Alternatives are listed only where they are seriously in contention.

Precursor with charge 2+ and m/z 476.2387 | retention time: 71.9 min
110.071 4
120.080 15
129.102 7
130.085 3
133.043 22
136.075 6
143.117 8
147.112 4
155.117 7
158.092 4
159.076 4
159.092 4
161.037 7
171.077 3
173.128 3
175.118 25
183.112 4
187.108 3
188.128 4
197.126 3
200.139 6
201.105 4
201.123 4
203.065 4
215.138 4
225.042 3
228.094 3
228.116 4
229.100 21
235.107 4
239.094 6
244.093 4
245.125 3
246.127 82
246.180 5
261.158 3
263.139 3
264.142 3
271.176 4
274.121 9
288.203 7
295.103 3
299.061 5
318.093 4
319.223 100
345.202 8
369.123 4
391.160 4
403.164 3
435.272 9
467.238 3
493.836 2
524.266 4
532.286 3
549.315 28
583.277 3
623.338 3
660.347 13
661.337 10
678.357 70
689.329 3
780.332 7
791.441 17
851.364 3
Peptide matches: {"C[Carbamidomethyl]LENFLR": "high, 99%"}
PTMs: carbamidomethylation on C1 | Elemental formula: C41H66N12O12S | Calculated mass: 950.4644 Da | Matched intensity: 51% | Bonds covered: 6 of 6 | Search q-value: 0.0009 | Stretches of unproven order: none
Peak annotations:
a2+	246.127
y5+	678.357
y4+	549.315
y1+	175.118
a1+	133.043
y6+	791.441
immonium F	120.080
y5-H2O+	660.347
b2+	274.121
y3+	435.272
y2+	288.203
EN internal	244.093
y1-NH3+	158.092
y2-NH3+	271.176
ENF internal	391.160
b3+	403.164
precursor-H2O++	467.238
y4-NH3+	532.286
FL internal	261.158

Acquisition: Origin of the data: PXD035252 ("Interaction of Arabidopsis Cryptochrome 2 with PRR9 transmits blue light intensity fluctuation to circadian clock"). The biological source of the sample is Arabidopsis thaliana. Recorded for this sample: genotype: PRR9:PRR9-GFP transgenic; material: seedlings; treatment: blue light 40 µmol m-2 s-1; time: 5 h blue light from ZT0 (ZT5); medium: MS medium with 3% sucrose; extract: GFP-Trap immunoprecipitation of PRR9-GFP, on-bead trypsin digest. Digestion of the proteins employed trypsin. The peptide ions were fragmented by HCD; the mass spectrometer was Orbitrap Fusion Lumos.